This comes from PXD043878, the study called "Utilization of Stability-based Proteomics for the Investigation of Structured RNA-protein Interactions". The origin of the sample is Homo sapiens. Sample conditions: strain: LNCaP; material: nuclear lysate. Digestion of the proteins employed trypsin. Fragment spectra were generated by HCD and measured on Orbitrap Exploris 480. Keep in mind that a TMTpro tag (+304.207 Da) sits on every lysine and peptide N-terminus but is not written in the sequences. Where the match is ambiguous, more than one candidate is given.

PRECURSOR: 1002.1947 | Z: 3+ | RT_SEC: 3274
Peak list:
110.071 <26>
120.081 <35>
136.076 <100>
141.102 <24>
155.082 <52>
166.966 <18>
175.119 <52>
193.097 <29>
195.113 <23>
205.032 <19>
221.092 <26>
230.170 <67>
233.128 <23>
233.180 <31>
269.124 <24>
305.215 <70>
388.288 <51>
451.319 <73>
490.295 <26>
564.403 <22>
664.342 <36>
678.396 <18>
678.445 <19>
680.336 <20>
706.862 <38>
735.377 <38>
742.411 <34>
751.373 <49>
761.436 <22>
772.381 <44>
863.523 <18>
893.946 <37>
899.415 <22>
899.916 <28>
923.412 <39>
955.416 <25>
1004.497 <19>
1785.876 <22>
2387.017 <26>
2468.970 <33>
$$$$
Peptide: EFRFEPSSQMIEVQEGQNLK (0.90)
Mods: only the fixed ones; Explained intensity: 25%; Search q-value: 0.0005; Measured neutral mass: 3003.562 Da
Peak assignments: 451.319 = y1, 305.215 = cleaved tag, 772.381 = b10²⁺, 706.862 = b9²⁺, 120.081 = Imm-F, 564.403 = y2, 1785.876 = b12, 678.445 = y3, 863.523 = y5